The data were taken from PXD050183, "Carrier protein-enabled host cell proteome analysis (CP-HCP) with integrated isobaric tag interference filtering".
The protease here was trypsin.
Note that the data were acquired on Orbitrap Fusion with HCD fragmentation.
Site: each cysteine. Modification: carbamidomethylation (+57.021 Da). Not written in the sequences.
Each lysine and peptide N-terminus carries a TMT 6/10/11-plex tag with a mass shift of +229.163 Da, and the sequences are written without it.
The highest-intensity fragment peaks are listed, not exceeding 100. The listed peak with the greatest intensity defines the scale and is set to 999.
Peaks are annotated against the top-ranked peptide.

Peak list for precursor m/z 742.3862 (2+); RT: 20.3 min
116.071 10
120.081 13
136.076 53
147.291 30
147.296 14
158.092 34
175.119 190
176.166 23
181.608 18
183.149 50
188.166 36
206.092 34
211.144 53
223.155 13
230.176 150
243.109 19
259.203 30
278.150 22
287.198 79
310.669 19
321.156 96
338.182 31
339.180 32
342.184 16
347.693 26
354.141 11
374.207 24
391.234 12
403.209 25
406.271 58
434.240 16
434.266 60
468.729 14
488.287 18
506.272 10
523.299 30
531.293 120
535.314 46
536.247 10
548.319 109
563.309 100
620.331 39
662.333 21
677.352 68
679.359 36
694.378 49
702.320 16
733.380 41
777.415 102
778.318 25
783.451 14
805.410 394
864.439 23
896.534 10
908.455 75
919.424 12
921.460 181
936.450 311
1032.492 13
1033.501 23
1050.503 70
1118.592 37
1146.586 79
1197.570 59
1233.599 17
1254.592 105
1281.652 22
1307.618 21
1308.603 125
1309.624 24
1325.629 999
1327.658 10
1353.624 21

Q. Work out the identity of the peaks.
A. 175.119 y1+ +R, 338.182 y2+ +Y, 548.319 y4+ +PL, 679.359 y5+ +M, 864.439 y7+ +GQ, 921.460 y8+ +G, 1050.503 y9+ +E, 1197.570 y10+ +F, 434.266 b2+ +GF, 563.309 b3+ +E, 620.331 b4+ +G, 677.352 b5+ +G, 805.410 b6+ +Q, 936.450 b7+ +M, 1033.501 b8+ +P, 1146.586 b9+ +L, 1309.624 b10+ +Y, 158.092 y1-NH3+, 321.156 y2-NH3+, 434.240 y3-NH3+, 531.293 y4-NH3+, 662.333 y5-NH3+, 1032.492 y9-H2O+, 919.424 b7-NH3+, 406.271 a2+, 535.314 a3+, 908.455 a7+, 1118.592 a9+, 1281.652 a10+, 733.380 p-H2O++, 183.149 PL-CO internal, 211.144 PL internal, 243.109 GGQ internal, 342.184 MPL internal, 374.207 PLY internal, 120.081 F immonium, 136.076 Y immonium

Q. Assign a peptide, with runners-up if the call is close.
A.
1. GFEGGQMPLYR: 99%

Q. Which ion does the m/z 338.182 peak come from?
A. The ion observed at m/z 338.182 is y2+. It represents the last 2 residues (YR), charge 1+.